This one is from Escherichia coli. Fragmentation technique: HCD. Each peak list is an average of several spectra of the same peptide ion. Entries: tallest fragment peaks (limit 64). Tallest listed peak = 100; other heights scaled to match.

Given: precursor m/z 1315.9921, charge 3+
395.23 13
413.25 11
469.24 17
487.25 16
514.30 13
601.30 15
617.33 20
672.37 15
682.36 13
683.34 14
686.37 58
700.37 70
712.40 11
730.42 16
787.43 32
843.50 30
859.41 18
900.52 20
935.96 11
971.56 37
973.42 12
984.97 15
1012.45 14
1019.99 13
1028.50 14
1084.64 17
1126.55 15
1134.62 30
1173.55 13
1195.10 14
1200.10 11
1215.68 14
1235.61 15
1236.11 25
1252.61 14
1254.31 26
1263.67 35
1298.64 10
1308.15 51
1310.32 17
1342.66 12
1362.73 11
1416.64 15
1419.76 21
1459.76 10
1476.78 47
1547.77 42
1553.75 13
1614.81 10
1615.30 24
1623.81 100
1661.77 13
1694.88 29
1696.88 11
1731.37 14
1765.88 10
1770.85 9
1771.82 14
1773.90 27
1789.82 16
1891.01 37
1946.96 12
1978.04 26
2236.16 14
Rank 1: ADTKANVPGGASFKDHDTGVSPVFAGGVEYAITPEIATR (90%)
Molecular formula: C174H269N47O58
Bond coverage: 17 of 38
Residues whose order the peaks leave open: A1-K4, P8-V20, P22-V23, P34-R39
Marked peaks: 686.37 y6, 787.43 y7 +T, 900.52 y8 +I, 971.56 y9 +A, 1134.62 y10 +Y, 1263.67 y11 +E, 1362.73 y12 +V, 1419.76 y13 +G, 1476.78 y14 +G, 1694.88 y16 +FA, 1891.01 y18 +PV, 1978.04 y19 +S, 1623.81 y32^2+, 1765.88 y35^2+ +ANV, 487.25 b5, 601.30 b6 +N, 700.37 b7 +V, 984.97 b20^2+, 1028.50 b21^2+ +S, 1126.55 b23^2+ +PV, 1200.10 b24^2+ +F, 1235.61 b25^2+ +A, 1614.81 y32-18^2+, 1615.30 y32-17^2+, 469.24 b5-18, 682.36 b7-18, 683.34 b7-17, 1019.99 b21-17^2+, 672.37 a7, 1310.32 precursor-17^3+, 413.25 int KANV, 1236.11 b25^2+ isotope